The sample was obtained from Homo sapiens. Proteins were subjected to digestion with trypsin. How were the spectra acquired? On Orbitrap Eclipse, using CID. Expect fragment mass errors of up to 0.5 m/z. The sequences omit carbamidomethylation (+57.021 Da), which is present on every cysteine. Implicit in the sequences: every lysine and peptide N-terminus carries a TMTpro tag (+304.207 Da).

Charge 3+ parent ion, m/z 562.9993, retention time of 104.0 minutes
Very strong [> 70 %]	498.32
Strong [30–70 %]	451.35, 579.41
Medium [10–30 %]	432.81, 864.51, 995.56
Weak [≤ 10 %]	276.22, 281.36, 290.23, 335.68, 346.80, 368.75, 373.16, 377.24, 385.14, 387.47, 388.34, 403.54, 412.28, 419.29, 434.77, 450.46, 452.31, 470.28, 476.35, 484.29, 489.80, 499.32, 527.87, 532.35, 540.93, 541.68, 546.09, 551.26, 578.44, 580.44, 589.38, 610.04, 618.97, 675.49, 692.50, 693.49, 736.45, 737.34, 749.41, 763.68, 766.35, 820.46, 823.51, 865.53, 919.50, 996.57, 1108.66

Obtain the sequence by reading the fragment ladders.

The precursor at m/z 562.9993, charge 3+, has a neutral mass of 1685.976 Da.

The y series is read from the C-terminus and starts from water plus a proton (19.018):
y1 451.35: +432.33 = K(+304.21)
y2 579.41: +128.06 = Q
y3 692.50: +113.09 = L/I
y4 823.51: +131.01 = M
Taking the last y ion from MH+ leaves 863.47 = an open gap

Reading the b ions from the N-terminus, with a proton (1.007) as the start:
b1 419.29: +418.28 = N with the terminal +304.21
b2 532.35: +113.06 = L/I
b3 589.38: +57.03 = G
b4 736.45: +147.07 = F
b5 864.51: +128.06 = Q
b6 995.56: +131.05 = M
b7 1108.66: +113.10 = L/I
Taking water and the last b ion from MH+ leaves 560.31 = a gap that may be K(+304.21) + Q (this step gives no order)

NLGFQMLQK, calculated mass 1685.978 Da, is the peptide that was matched. The masses do not tell L from I, so that choice is not read from the ladders.

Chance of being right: 99%
Peaks accounted for:
290.23 y2^2
346.80 y3^2
368.75 b4^2
412.28 y4^2
419.29 b1
432.81 b5^2
451.35 y1
452.31 y1 M+1
476.35 y5^2
498.32 b6^2
532.35 b2
579.41 y2
580.44 y2 M+1
589.38 b3
610.04 b8-H2O^2
618.97 b8^2
692.50 y3
693.49 y3 M+1
736.45 b4
737.34 b4 M+1
823.51 y4
864.51 b5
865.53 b5 M+1
995.56 b6
996.57 b6 M+1
1108.66 b7